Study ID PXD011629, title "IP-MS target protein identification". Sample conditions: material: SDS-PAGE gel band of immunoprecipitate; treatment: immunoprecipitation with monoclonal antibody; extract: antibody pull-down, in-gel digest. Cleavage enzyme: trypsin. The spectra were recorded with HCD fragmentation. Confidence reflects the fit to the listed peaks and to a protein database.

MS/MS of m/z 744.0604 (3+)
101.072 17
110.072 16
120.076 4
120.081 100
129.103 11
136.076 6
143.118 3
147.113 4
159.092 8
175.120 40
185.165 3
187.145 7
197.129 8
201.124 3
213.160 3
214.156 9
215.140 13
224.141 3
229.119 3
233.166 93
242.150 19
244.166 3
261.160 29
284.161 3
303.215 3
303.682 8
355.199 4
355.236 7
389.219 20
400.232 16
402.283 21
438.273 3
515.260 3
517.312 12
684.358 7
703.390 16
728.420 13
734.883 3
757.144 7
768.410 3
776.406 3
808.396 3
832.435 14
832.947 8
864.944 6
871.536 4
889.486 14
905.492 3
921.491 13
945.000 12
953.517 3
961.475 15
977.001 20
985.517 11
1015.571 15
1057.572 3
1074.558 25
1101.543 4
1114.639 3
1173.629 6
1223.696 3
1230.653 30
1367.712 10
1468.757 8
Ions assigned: y(1) +R at 175.120, y(2) +K at 303.215, y(3) +V at 402.283, y(4) +D at 517.312, y(5) +W at 703.390, y(6) +E at 832.435, y(7) +E at 961.475, y(8) +L at 1074.558, y(9) +V at 1173.629, y(10) +G at 1230.653, y(11) +H at 1367.712, y(11)++ at 684.358, y(12) +T at 1468.757, y(12)++ at 734.883, y(13)++ +M[Oxidation] at 808.396, y(14)++ +L at 864.944, y(15)++ +L at 921.491, y(16)++ +Q at 985.517, b(2) +FL at 261.160, b(3) +Q at 389.219, y(13)-CH4SO++ at 776.406, y(14)-CH4SO++ at 832.947, y(15)-CH4SO++ at 889.486, y(16)-CH4SO++ at 953.517, y(16)-NH3++ at 977.001, a(2) at 233.166, internal VL-CO at 185.165, internal VL at 213.160, internal LQ-CO at 214.156, internal LQ at 242.150, internal LQL at 355.236, imm Q at 101.072, imm H at 110.072, imm F at 120.081, imm W at 159.092
Putative IDs:
* FLQLLM[Oxidation]THGVLEEWDVKR (near certain, 99%)
Modifications: oxidation on M6; Mass error: -1.0 ppm; Bond coverage: 16 of 17; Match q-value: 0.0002; Measured neutral mass: 2229.159 Da; Stretches of unproven order: F1-L2